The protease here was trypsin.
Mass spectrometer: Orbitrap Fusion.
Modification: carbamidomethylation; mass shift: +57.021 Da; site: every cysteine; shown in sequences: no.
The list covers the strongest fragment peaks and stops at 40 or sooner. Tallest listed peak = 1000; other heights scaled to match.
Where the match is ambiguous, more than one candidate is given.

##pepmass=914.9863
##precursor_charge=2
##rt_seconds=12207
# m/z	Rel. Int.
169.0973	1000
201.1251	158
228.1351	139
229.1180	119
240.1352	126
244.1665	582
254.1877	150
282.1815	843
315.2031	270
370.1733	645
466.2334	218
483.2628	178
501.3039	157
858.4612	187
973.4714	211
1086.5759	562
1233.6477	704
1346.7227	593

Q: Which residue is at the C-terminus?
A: Lysine, written K.

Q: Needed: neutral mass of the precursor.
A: 1827.958 Da, the result of (m/z minus 1.00728) times 2.

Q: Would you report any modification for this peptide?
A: Nope.

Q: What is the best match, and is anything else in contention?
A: NAPSIIFIDEVDSIAPK, firm

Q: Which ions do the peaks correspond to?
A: 169.0973 AP internal, 201.1251 SI internal, 229.1180 ID internal, 244.1665 y2, 282.1815 IAP internal, 315.2031 y3, 370.1733 b4, 466.2334 b5-NH3, 483.2628 b5, 858.4612 y8, 973.4714 y9, 1086.5759 y10, 1233.6477 y11, 1346.7227 y12

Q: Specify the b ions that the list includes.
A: b4 and b5.

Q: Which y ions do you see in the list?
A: y2, y3, y8, y9, y10, y11 and y12.

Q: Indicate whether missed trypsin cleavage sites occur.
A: There are none.

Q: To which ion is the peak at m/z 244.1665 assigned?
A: Ion: y2. m/z: 244.1665. Corresponds to the last 2 residues (PK), charge 1+.